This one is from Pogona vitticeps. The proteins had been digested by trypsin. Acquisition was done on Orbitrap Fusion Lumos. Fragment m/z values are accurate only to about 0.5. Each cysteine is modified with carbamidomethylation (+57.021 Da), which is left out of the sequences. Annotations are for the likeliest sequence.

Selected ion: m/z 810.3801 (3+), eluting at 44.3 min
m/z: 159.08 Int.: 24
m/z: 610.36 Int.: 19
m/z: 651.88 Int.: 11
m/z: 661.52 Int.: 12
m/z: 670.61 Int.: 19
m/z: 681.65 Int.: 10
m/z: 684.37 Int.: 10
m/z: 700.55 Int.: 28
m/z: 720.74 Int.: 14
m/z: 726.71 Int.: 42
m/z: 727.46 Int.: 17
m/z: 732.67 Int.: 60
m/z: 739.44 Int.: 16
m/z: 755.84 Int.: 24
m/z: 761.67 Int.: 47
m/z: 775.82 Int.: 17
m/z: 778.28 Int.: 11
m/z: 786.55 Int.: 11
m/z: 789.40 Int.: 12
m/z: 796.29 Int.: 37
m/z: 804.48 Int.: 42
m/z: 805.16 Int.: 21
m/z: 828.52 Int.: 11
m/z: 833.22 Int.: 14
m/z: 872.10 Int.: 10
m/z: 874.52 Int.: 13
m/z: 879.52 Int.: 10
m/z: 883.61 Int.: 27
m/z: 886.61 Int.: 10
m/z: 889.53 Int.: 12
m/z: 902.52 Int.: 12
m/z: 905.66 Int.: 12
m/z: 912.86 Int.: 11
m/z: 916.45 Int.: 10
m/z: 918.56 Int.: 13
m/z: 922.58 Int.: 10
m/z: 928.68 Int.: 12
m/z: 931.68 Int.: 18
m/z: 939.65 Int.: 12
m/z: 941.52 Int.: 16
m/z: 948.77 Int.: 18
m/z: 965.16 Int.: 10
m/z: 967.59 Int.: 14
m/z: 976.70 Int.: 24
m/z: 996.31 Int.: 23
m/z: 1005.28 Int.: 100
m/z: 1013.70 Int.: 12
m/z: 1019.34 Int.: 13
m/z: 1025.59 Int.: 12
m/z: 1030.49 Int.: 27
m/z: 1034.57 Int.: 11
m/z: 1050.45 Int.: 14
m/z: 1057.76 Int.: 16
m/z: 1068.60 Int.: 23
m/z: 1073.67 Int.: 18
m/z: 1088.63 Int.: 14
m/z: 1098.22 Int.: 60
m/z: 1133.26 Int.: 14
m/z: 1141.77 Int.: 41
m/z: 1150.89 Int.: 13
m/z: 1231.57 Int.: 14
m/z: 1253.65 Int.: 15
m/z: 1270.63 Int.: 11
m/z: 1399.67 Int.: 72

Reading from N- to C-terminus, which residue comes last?
Lysine, K.

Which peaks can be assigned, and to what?
y5 (739.44), y9 (1068.60), y10 (1231.57), y11++ (651.88), y12 (1399.67), y12++ (700.55), y14++ (833.22), y15++ (883.61), y17++ (976.70), y18++ (1005.28), y18+++ (670.61), y19++ (1098.22), y19+++ (732.67), y20++ (1141.77), b8 (902.52), b9 (1030.49), b12++ (681.65), b19++ (1073.67), y9-H2O (1050.45), b17-H2O++ (918.56), y20+++ or b20+++ (761.67), precursor-H2O+++ (804.48), immonium W (159.08)

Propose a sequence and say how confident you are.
{"FSWGGETHKPAYGSGKYYEHK": "secure, 99%"}

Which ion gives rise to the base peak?
mz=1005.28; ion=y18++; description=the last 18 residues (GGETHKPAYGSGKYYEHK), charge 2+

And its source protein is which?
Myelin basic protein (MBP, A0ABM5GB13), residues 307 to 327.